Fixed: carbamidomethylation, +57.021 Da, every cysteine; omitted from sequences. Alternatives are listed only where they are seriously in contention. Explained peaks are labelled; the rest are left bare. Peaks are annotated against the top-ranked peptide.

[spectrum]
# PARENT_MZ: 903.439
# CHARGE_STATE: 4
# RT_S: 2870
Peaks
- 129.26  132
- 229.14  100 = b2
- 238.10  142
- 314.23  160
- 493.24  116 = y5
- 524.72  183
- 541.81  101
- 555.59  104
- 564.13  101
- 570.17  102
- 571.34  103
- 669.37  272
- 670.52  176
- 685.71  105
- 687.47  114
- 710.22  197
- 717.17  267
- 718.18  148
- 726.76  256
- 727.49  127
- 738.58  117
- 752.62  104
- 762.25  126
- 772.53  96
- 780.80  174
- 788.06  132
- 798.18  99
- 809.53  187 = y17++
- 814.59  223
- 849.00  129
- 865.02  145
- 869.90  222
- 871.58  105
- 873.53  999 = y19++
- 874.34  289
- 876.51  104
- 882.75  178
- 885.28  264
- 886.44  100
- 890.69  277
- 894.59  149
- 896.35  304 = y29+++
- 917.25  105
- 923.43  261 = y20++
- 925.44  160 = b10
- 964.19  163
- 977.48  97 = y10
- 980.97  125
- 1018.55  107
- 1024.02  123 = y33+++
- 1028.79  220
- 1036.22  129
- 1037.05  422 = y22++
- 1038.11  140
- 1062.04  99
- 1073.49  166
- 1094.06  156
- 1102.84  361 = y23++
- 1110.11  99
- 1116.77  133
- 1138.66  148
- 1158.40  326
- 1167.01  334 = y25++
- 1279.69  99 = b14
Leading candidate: N[Deamidated]LAGGQQPASPGTVGAMNNVGAGQGVGNKPGSDQTSSAK (confidence 65%); or NLAGGQQPASPGTVGAMNNVGAGQGVGNKPGSDQTSSAK selected as M+1 (confidence 20%); or another sequence or form (confidence 15%)
Deamidation and a 13C precursor both add about 1 Da.
Species: Methylorubrum extorquens
Precursor neutral mass: 3609.727 Da

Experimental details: The sample was prepared from Methylorubrum extorquens PA1. The peptides come from proteins digested with trypsin. The instrument was Orbitrap Fusion, and the fragmentation method was HCD. Fragment masses are of low resolution, good to about 0.5 m/z.